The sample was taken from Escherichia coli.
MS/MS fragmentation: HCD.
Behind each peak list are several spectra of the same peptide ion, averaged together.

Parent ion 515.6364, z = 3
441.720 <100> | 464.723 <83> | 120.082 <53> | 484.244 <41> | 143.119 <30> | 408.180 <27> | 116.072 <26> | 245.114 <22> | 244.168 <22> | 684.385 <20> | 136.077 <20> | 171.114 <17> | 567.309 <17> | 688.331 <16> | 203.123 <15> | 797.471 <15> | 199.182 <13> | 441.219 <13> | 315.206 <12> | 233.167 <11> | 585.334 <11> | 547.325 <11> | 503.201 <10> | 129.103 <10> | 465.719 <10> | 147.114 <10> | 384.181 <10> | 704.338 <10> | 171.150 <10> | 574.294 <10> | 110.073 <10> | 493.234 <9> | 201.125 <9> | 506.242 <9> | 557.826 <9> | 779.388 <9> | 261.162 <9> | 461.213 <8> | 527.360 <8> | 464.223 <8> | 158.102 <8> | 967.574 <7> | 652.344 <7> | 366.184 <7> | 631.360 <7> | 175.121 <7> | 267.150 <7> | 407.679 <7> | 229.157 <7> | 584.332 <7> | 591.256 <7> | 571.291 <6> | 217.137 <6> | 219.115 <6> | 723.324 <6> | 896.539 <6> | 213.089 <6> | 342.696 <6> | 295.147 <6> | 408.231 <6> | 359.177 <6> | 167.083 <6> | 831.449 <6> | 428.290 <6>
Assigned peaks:
175.121  y1 +R
547.325  y5
684.385  y6 +H
342.696  y6++
797.471  y7 +L
896.539  y8 +V
967.574  y9 +A
557.826  y10++ +F
631.360  y11++ +F
171.114  b2 +AV
143.119  a2
366.184  internal-FFA
408.231  internal-IFF
110.073  immonium H
120.082  immonium F
Proposed sequence: AVIFFAVLHSAITR (firm)
Modifications: none | Calculated monoisotopic mass: 1543.8875 Da | Intensity explained: 23% | Protein: Sugar fermentation stimulation protein A (sfsA, P0A823) | Stretches of unproven order: A1-V2, S10-T13